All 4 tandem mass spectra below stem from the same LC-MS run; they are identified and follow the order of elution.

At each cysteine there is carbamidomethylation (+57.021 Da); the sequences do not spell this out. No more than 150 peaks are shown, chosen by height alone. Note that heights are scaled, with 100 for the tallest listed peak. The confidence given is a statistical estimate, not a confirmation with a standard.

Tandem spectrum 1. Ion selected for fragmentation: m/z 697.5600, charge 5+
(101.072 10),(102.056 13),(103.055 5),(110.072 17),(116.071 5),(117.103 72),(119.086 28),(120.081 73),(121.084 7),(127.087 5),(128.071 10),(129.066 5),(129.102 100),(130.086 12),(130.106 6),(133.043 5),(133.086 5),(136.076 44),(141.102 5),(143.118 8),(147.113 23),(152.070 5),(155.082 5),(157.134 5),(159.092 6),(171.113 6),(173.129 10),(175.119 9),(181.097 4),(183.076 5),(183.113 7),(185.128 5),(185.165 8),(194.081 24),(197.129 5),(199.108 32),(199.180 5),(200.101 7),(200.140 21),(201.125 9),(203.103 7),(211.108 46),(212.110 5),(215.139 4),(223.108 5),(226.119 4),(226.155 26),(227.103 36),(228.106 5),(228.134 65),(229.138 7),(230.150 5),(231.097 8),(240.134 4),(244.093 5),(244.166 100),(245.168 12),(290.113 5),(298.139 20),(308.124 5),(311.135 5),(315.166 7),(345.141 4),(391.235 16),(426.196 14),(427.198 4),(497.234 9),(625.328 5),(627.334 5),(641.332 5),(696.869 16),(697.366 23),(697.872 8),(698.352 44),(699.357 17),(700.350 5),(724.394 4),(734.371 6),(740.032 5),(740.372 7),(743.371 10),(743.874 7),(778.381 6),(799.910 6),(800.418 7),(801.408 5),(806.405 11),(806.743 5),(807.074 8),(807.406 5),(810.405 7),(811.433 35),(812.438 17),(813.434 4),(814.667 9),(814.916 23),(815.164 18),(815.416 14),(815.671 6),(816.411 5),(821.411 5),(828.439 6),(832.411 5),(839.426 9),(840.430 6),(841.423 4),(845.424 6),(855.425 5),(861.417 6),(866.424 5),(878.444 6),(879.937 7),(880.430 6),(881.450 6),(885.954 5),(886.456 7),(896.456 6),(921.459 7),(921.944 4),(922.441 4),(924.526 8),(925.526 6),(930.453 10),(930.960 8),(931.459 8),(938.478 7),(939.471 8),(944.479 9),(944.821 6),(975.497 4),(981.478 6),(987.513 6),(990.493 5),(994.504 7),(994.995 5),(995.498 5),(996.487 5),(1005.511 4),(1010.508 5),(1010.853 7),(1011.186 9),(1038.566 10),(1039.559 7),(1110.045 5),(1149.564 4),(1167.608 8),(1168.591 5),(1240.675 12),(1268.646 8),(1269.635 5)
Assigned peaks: 147.113: y1 +K, 244.166: y2 +P, 391.235: y3 +F, 641.332: y5 +SY, 811.433: y7 +LG, 924.526: y8 +L, 1038.566: y9 +N, 1167.608: y10 +E, 1268.646: y11 +T, 885.954: y15²⁺, 806.405: y20³⁺, 1010.508: y26³⁺, 228.134: b2 +VQ, 129.102: y1-H2O, 130.086: y1-NH3, 226.155: y2-H2O, 211.108: b2-NH3, 1149.564: b20-H2O²⁺, 200.140: a2, 290.113: int GSY-H2O, 298.139: int PEA, 308.124: int GSY, 345.141: int TEN, 426.196: int QPEA, 497.234: int PEAQA, 625.328: int PEAQAK, 101.072: immonium Q, 102.056: immonium E, 120.081: immonium F, 133.043: immonium C(cam), 136.076: immonium Y, 121.084: immonium F+i, 130.106: y1-H2O+i, 212.110: b2-NH3+i, 229.138: b2+i, 245.168: y2+i, 427.198: int QPEA+i, 806.743: y20³⁺+i, 807.074: y20³⁺+2i, 807.406: y20³⁺+3i, 812.438: y7+i, 886.456: y15²⁺+i, 925.526: y8+i
Plausible peptides:
- VQPEAQAKVDVFREDLCTKTENLLGSYFPK as its M+1 isotope (fairly high)
Matched intensity: 46% | Order not shown by the fragments: V1-Q2, P3-E4, A5-D10, V11-D15, L16-K19, L24-G25, S26-Y27

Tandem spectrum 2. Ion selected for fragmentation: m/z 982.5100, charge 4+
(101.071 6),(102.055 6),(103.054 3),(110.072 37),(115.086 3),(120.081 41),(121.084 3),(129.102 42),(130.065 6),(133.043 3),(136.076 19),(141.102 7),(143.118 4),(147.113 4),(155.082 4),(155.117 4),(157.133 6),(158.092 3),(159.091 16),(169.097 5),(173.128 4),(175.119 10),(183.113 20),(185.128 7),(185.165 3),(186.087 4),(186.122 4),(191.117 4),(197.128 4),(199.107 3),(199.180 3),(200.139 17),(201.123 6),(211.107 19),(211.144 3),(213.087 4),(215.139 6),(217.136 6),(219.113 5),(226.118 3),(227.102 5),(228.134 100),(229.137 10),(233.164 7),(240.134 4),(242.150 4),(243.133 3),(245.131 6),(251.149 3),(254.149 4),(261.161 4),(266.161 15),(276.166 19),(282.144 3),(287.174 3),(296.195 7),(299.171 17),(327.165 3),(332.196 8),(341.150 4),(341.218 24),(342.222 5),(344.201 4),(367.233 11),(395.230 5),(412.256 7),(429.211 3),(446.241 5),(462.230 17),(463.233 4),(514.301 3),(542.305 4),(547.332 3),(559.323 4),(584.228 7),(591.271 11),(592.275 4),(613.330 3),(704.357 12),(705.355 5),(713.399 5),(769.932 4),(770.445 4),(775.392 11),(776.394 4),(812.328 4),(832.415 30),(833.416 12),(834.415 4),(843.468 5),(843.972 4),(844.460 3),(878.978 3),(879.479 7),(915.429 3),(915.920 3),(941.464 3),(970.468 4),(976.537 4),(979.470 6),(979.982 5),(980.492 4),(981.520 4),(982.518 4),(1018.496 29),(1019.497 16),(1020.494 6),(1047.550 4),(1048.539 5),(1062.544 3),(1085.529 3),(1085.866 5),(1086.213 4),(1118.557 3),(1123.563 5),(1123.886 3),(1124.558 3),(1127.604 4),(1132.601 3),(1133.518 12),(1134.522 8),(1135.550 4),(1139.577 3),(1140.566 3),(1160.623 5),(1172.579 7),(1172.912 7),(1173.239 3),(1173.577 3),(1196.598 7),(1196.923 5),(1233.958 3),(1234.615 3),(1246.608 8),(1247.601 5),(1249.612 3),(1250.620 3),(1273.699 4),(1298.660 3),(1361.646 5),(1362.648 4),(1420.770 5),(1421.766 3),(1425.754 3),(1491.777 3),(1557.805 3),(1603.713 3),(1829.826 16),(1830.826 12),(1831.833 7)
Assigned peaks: 175.119: y1 +R, 276.166: y2 +T, 462.230: y4 +GE, 591.271: y5 +E, 704.357: y6 +L, 775.392: y7 +A, 832.415: y8 +G, 1018.496: y9 +W, 1133.518: y10 +D, 1246.608: y11 +I, 1829.826: y16, 979.470: y17²⁺ +K, 1085.529: y28³⁺, 228.134: b2 +LN, 341.218: b3 +L, 412.256: b4 +A, 559.323: b5 +F, 158.092: y1-NH3, 970.468: y17-H2O²⁺, 211.107: b2-NH3, 395.230: b4-NH3, 976.537: b17-NH3²⁺, 200.139: a2, 141.102: int PA-CO, 157.133: int LA-CO, 169.097: int PA, 185.128: int LA, 186.087: int AN, 191.117: int AF-CO, 199.107: int PE-CO, 215.139: int LE-CO, 219.113: int AF, 227.102: int PE, 233.164: int FI-CO, 242.150: int GAL, 243.133: int LE, 251.149: int LH, 261.161: int FI, 266.161: int HK, 299.171: int NLA, 332.196: int LAF, 446.241: int NLAF, 547.332: int PALHK, 584.228: int PENQD, 101.071: immonium Q, 102.055: immonium E, 110.072: immonium H, 120.081: immonium F, 136.076: immonium Y, 159.091: immonium W, 121.084: immonium F+i, 229.137: b2+i, 342.222: b3+i, 463.233: y4+i, 592.275: y5+i, 705.355: y6+i, 776.394: y7+i, 833.416: y8+i, 834.415: y8+2i, 1019.497: y9+i, 1020.494: y9+2i, 1085.866: y28³⁺+i, 1134.522: y10+i, 1247.601: y11+i, 1830.826: y16+i, 1831.833: y16+2i
Plausible peptides:
- LNLAFIANLFNRYPALHKPENQDIDWGALEGETR as its M+1 isotope (fairly high)
Matched intensity: 65% | Order not shown by the fragments: L1-N2, A7-H17, P19-D23, G31-E32

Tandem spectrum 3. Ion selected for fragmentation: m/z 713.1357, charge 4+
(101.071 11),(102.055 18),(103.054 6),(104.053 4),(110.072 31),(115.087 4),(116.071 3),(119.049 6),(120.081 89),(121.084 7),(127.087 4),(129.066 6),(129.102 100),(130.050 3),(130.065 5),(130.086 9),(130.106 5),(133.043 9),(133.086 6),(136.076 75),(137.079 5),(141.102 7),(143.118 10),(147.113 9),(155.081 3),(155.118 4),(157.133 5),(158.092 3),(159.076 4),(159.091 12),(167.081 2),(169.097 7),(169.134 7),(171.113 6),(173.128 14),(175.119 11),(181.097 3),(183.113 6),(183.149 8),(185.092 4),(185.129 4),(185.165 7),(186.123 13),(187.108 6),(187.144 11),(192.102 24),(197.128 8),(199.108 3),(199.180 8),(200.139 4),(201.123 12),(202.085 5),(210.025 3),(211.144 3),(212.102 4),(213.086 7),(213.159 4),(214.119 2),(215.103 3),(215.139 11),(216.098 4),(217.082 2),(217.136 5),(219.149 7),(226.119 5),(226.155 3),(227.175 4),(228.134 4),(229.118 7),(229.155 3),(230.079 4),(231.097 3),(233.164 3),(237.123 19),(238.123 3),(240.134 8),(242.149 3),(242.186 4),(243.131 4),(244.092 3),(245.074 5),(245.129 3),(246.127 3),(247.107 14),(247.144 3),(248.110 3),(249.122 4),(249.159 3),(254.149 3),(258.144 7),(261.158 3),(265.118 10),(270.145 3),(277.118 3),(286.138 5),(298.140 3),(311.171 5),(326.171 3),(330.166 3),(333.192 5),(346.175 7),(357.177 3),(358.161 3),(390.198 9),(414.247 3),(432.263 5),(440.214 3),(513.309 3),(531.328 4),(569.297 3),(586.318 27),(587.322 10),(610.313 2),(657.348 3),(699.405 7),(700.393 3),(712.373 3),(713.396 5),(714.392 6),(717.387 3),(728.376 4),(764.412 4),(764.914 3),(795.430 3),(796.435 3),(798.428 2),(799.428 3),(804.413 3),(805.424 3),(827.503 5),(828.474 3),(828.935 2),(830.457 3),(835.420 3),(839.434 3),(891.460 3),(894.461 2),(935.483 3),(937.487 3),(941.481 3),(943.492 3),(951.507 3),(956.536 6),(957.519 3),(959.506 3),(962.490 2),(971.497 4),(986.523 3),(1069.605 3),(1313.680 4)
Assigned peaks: 147.113: y1 +K, 390.198: y3 +NE, 586.318: y5 +PV, 699.405: y6 +L, 827.503: y7 +K, 414.247: y7²⁺, 956.536: y8 +E, 1313.680: y11 +DEL, 657.348: y11²⁺, 764.412: y13²⁺ +TL, 828.935: y14²⁺ +E, 971.497: y17²⁺ +DGL, 265.118: b2 +YT, 795.430: b7, 129.102: y1-H2O, 130.086: y1-NH3, 258.144: y2-H2O, 569.297: y5-NH3, 962.490: y17-H2O²⁺, 247.107: b2-H2O, 346.175: b3-H2O, 237.123: a2, 286.138: int IDG, 311.171: int PVN, 330.166: int TLD, 333.192: int FGK, 358.161: int LDE, 440.214: int PVNE, 102.055: immonium E, 120.081: immonium F, 136.076: immonium Y, 121.084: immonium F+i, 137.079: immonium Y+i, 248.110: b2-H2O+i, 587.322: y5+i, 764.914: y13²⁺+i
Plausible peptides:
- YTVFGKVIDGLETLDELEKLPVNEK (fairly high)
Precursor mass error: +0.9 ppm | Matched intensity: 46% | Order not shown by the fragments: Y1-T2, V3-V7, D9-L11, T13-L14, D15-L17, P21-V22, N23-E24

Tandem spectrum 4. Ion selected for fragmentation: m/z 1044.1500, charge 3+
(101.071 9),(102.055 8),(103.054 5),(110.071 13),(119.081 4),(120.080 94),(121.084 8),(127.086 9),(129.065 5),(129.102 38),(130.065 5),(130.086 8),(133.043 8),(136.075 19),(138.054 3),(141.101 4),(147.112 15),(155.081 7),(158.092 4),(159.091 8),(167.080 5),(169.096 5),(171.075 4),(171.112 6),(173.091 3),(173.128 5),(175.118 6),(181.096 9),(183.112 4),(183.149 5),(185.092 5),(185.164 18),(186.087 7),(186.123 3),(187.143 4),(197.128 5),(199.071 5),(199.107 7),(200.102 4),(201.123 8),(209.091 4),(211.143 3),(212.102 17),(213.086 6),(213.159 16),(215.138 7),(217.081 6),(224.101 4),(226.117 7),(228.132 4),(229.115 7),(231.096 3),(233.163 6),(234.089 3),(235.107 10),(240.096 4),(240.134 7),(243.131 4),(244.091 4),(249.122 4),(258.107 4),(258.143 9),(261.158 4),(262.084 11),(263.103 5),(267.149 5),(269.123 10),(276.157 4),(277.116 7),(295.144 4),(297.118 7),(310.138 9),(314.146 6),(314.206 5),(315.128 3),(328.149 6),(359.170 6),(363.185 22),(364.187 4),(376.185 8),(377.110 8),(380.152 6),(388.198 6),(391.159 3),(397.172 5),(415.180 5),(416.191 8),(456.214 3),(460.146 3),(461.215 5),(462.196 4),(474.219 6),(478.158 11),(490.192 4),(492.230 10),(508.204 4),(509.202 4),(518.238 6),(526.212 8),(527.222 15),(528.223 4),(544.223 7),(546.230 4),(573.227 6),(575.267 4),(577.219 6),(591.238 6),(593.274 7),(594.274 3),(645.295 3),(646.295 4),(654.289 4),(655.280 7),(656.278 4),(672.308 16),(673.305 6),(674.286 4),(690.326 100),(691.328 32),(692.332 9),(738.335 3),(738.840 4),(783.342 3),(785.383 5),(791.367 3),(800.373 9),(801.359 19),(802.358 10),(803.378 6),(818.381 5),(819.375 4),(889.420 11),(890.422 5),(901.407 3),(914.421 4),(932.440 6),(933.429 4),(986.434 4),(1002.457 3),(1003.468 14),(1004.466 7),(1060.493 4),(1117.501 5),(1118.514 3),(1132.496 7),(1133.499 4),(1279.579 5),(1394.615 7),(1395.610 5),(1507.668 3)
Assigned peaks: 147.112: y1 +K, 276.157: y2 +E, 363.185: y3 +S, 492.230: y4 +E, 593.274: y5 +T, 818.381: y7 +QP, 889.420: y8 +A, 1003.468: y9 +N, 1132.496: y10 +E, 1279.579: y11 +F, 1394.615: y12 +D, 1507.668: y13 +L, 901.407: y15²⁺ +FF, 213.159: b2 +VL, 314.206: b3 +T, 690.326: b6 +CTD, 803.378: b7 +L, 932.440: b8 +E, 1060.493: b9 +Q, 1117.501: b10 +G, 129.102: y1-H2O, 130.086: y1-NH3, 258.143: y2-H2O, 130.065: y2-NH3²⁺, 173.091: y3-H2O²⁺, 474.219: y4-H2O, 575.267: y5-H2O, 800.373: y7-H2O, 801.359: y7-NH3, 986.434: y9-NH3, 819.375: y14-NH3²⁺, 672.308: b6-H2O, 785.383: b7-H2O, 914.421: b8-H2O, 185.164: a2, 127.086: int GP-CO, 155.081: int GP, 158.092: int QG-CO, 171.112: int PT-CO, 181.096: int PT-H2O, 186.087: int QG, 187.143: int LT-CO, 197.128: int LT-H2O, 199.071: int TD-H2O, 199.107: int PT, 200.102: int AQ, 201.123: int DL-CO, 212.102: int PN, 213.086: int TE-H2O, 215.138: int LT, 217.081: int TD, 226.117: int QP, 229.115: int DL, 231.096: int TE, 233.163: int FL-CO, 234.089: int TC-CO, 235.107: int DF-CO, 240.096: int EQ-H2O, 243.131: int LE, 244.091: int EN, 249.122: int FE-CO, 258.107: int EQ, 261.158: int FL, 262.084: int TC, 263.103: int DF, 267.149: int FF-CO, 269.123: int GPN, 277.116: int FE, 295.144: int FF, 297.118: int EQG-H2O, 310.138: int PTE-H2O, 314.146: int NAQ, 315.128: int EQG, 328.149: int PTE, 359.170: int PNF, 376.185: int FLD, 377.110: int CTD, 391.159: int FEN, 415.180: int PTES, 416.191: int GPNF, 462.196: int FENA, 478.158: int TCTD, 490.192: int CTDL, 544.223: int PTESE, 101.071: immonium Q, 102.055: immonium E, 120.080: immonium F, 133.043: immonium C(cam), 121.084: immonium F+i, 364.187: y3+i, 594.274: y5+i, 691.328: b6+i, 692.332: b6+2i, 802.358: y7-NH3+i, 890.422: y8+i, 1004.466: y9+i, 1118.514: b10+i, 1133.499: y10+i, 1395.610: y12+i
Plausible peptides:
- VLTCTDLEQGPNFFLDFENAQPTESEK as its M+1 isotope (fairly high)
Matched intensity: 78% | Order not shown by the fragments: V1-L2, C4-D6, P11-N12, Q21-P22

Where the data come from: Derived from Homo sapiens. Protein digestion was performed with trypsin. The experiment used HCD for fragmentation.